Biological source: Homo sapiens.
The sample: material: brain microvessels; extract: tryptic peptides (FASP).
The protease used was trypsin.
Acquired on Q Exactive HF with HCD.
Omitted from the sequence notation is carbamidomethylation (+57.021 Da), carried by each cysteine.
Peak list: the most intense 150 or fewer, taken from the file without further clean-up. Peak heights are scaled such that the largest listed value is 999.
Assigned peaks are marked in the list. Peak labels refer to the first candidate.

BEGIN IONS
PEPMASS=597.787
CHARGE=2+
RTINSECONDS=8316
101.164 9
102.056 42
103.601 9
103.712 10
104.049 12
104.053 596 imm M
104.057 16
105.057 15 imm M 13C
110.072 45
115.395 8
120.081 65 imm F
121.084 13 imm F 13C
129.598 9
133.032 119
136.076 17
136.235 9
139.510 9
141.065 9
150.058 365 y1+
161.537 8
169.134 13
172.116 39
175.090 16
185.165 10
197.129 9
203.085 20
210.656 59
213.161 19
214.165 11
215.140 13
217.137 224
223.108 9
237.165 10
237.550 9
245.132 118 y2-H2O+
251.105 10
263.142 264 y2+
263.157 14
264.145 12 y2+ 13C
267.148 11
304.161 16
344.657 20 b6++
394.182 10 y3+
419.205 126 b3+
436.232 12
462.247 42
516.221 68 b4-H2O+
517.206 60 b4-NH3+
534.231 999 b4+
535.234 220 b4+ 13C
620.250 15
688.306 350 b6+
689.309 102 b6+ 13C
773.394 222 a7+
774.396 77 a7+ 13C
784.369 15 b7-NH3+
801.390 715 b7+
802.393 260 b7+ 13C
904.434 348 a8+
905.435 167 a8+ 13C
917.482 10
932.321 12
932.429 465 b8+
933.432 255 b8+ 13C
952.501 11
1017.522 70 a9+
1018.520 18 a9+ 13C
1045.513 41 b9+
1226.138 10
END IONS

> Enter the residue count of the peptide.
Number of residues: 10.

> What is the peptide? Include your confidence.
RFDDPGLMLM
Assignment confidence: 99%